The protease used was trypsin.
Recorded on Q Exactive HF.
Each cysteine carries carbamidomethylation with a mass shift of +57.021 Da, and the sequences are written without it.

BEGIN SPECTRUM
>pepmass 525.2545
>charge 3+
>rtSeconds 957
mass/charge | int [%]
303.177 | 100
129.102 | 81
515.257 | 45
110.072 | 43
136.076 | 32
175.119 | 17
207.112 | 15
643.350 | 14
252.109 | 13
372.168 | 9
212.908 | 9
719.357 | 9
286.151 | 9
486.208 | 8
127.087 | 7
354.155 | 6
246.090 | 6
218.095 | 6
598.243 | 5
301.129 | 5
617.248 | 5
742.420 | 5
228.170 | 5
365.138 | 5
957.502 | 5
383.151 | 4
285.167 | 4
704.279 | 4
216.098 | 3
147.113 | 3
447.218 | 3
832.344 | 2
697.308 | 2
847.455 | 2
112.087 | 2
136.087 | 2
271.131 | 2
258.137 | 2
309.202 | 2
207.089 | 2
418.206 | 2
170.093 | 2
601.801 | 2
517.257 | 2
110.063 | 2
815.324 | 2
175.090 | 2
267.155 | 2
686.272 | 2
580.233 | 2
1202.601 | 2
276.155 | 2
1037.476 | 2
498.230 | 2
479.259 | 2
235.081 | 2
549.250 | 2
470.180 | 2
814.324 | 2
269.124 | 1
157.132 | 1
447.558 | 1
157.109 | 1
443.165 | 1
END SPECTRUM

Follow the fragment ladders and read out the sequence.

With m/z 525.2545 and charge 3+, the precursor has a neutral mass of 1572.742 Da.

y ladder as read from the C-terminus, with water plus a proton (19.018) as the base:
y1 175.119: +156.101 = R
y2 303.177: +128.058 = Q
y3 418.206: +115.029 = D
y4 515.257: +97.051 = P
y5 643.350: +128.093 = K
y6 742.420: +99.070 = V
y8 957.502: +215.082 = possibly N + T, or Q + S
y10 1202.601: +245.099 = possibly M + N
From the last y ion to the intact peptide (MH+): 371.15 = a gap of unknown composition

b ladder as read from the N-terminus, with a proton (1.007) as the base:
b 372.168: +371.161 = a gap of unknown composition
b 486.208: +114.040 = N
b 617.248: +131.040 = M
b 704.279: +87.031 = S
b 832.344: +128.065 = Q

From these steps alone: [371.161]NMSQVKPDQR.

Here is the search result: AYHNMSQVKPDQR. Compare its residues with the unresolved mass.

Gap 371.161 -> AYH (371.159)
Whole peptide: calculated 1572.747 Da, measured 1572.742.

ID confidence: confident, 99%
Assignments:
y1	175.119
y2	303.177
y3	418.206
y4	515.257
y4^2+	258.137
y5	643.350
y6	742.420
y8	957.502
y8^2+	479.259
y10	1202.601
y10^2+	601.801
b3	372.168
b4	486.208
b5	617.248
b6	704.279
b7	832.344
y1-H2O	157.109
y2-H2O	285.167
y2-NH3	286.151
y4-NH3	498.230
b3-H2O	354.155
b6-H2O	686.272
b7-H2O	814.324
b7-NH3	815.324
a2	207.112
int. SQ	216.098
int. NM-CO	218.095
int. VK	228.170
int. NM	246.090
int. HN	252.109
int. YH	301.129
int. HNM	383.151
int. HNMS	470.180
H immonium	110.072
R-NH3 immonium	112.087
Y immonium	136.076